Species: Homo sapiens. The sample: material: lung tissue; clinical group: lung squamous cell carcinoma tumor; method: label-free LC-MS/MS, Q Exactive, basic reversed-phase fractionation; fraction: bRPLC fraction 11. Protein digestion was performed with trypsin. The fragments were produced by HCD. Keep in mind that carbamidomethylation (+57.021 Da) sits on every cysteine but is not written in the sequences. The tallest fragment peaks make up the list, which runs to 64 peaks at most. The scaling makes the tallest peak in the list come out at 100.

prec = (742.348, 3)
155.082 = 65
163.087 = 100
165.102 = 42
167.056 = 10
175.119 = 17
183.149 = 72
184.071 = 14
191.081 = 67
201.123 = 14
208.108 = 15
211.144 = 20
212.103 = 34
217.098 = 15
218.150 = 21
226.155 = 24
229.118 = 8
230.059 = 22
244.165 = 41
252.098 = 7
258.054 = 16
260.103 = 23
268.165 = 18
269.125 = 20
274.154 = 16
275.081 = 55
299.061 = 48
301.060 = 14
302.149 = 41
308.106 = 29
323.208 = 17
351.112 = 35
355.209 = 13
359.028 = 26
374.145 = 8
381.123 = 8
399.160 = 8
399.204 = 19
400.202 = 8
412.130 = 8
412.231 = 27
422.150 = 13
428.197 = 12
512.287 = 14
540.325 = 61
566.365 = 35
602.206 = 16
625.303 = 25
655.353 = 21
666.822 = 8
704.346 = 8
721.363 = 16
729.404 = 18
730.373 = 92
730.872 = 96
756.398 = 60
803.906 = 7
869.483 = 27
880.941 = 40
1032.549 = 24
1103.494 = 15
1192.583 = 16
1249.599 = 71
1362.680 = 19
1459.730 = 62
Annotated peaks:
155.082 internal PG
163.087 a1
183.149 internal PI-CO
191.081 b1
201.123 y2-NH3
211.144 internal PI
212.103 internal NP
218.150 y2
268.165 internal PIG
269.125 internal NPG
275.081 internal CN
302.149 internal PGF
351.112 b2
355.209 y3
381.123 internal GCY
399.204 internal PGFP
412.231 y4
428.197 internal PIGC
512.287 internal PGFPI
540.325 y5
602.206 b5-NH3
625.303 y11++
655.353 y6
704.346 internal PIGCYI
721.363 y13-H2O++
730.373 y13++
730.872 y13++ 13C
756.398 y7
803.906 y14++
869.483 y8
880.941 y16++
1032.549 y9
1192.583 y10
1249.599 y11
1362.680 y12
1459.730 y13
Leading candidate: [Carbamyl]-FCNPGFPIGCYITDKGHAK - 0.99
Share of listed intensity explained: 72%
Source protein: Transmembrane 9 superfamily member 2 (TM9SF2, Q99805)
Organism: Homo sapiens
Precursor neutral mass: 2224.022 Da
Order taken from the database: P4-G5, A18-K19